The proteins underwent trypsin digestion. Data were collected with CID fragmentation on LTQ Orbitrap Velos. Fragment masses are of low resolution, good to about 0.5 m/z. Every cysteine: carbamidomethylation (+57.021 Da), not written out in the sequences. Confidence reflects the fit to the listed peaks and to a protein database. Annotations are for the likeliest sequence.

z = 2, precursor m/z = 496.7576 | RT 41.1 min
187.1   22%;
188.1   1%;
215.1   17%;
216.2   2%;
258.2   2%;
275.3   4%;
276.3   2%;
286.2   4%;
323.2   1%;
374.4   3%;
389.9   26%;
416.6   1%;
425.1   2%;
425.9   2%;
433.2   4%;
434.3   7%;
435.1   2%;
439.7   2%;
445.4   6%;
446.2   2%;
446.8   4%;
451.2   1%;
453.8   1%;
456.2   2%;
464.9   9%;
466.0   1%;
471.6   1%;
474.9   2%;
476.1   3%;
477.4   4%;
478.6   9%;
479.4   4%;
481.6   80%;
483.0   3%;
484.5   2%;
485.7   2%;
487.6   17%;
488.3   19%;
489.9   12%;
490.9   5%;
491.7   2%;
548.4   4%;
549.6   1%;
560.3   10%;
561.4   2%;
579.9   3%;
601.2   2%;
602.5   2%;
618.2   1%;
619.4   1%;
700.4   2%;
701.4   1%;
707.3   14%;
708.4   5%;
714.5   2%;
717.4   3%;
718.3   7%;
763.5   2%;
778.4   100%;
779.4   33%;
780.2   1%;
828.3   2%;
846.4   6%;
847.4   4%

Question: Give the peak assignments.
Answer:
m/z 275.3: y2
m/z 374.4: y3
m/z 445.4: y4
m/z 560.3: y5
m/z 707.3: y6
m/z 778.4: y7
m/z 389.9: y7++
m/z 215.1: b2
m/z 286.2: b3
m/z 433.2: b4
m/z 548.4: b5
m/z 718.3: b7
m/z 846.4: b8
m/z 700.4: b7-H2O
m/z 187.1: a2
m/z 487.6: precursor-H2O++
m/z 561.4: y5 M+1
m/z 708.4: y6 M+1
m/z 779.4: y7 M+1
m/z 847.4: b8 M+1

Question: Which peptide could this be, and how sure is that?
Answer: TLAM(ox)DAVQK, 0.99

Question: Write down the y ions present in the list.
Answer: y2, y3, y4, y5, y6 and y7.

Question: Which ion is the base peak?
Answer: The identity of the m/z 778.4 peak is y7: the last 7 residues (AMDAVQK), charge 1+.

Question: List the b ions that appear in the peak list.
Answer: b2, b3, b4, b5, b7 and b8.

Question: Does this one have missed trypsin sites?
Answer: None were missed.